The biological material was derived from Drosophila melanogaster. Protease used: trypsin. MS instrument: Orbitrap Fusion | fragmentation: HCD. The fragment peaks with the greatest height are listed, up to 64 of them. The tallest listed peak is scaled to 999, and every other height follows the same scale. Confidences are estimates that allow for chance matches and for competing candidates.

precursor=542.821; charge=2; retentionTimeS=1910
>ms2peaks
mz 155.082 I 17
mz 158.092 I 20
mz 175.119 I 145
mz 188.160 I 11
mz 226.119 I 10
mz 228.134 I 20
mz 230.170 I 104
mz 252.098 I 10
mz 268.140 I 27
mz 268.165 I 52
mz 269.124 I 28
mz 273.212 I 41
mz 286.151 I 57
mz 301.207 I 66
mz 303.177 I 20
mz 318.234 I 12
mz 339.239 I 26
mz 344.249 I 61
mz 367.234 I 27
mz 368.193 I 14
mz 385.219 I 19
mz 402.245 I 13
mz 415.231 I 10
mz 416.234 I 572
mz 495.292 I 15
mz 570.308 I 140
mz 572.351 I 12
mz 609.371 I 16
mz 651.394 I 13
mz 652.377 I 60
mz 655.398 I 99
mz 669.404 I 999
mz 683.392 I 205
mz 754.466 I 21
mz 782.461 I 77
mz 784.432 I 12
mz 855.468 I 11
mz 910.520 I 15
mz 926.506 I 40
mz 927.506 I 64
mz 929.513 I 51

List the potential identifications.
[TMT6plex]-ADPGLVQR (prob. 99%)

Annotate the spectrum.
175.119 y1, 303.177 y2, 402.245 y3, 572.351 y5, 669.404 y6, 784.432 y7, 301.207 b1, 416.234 b2, 570.308 b4, 683.392 b5, 782.461 b6, 910.520 b7, 158.092 y1-NH3, 286.151 y2-NH3, 385.219 y3-NH3, 652.377 y6-NH3, 273.212 a1, 655.398 a5, 754.466 a6, 155.082 int(PG), 228.134 int(VQ), 268.165 int(PGL), 367.234 int(PGLV), 495.292 int(PGLVQ), 230.170 cleaved tag

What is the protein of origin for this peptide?
RH02475p (Dmel\CG9394, Q9W2L6), residues 586 to 593.

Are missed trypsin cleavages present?
No, none.

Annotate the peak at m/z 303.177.
The m/z 303.177 peak is y2, meaning the last 2 residues (QR), charge 1+.